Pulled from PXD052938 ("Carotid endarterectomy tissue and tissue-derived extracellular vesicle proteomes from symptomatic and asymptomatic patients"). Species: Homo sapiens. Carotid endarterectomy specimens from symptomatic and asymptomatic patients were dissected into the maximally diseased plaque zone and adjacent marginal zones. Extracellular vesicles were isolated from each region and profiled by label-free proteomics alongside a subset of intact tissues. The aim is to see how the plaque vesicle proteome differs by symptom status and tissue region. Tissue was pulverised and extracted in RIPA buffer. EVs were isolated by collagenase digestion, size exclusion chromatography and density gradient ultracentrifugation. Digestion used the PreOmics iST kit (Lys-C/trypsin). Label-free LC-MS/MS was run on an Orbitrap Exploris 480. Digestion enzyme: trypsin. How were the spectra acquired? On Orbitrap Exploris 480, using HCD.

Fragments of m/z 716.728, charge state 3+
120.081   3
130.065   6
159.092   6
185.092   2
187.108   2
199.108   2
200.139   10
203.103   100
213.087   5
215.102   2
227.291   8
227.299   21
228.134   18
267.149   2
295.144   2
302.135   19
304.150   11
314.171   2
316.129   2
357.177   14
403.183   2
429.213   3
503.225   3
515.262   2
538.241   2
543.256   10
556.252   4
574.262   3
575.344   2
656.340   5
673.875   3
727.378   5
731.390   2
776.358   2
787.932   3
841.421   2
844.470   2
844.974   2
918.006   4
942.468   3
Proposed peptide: DVVFLLDGSEGVRSGFPLLK
Confidence: 90%
Modified residues: none | Chemical formula: C99H158N24O29 | Theoretical neutral mass: 2147.1627 Da | Backbone bonds with an ion: 6 of 19 | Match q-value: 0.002 | Source protein: Collagen alpha-3(VI) chain (COL6A3, P12111) | Species: Homo sapiens | Neutral mass: 2147.162 Da
Identified fragments:
immonium F: 120.081
a2: 187.108
b2: 215.102
b3: 314.171
y13++: 673.875
y14++: 731.390
y15++: 787.932
y16++: 844.470
y16++ 13C: 844.974
y17++: 918.006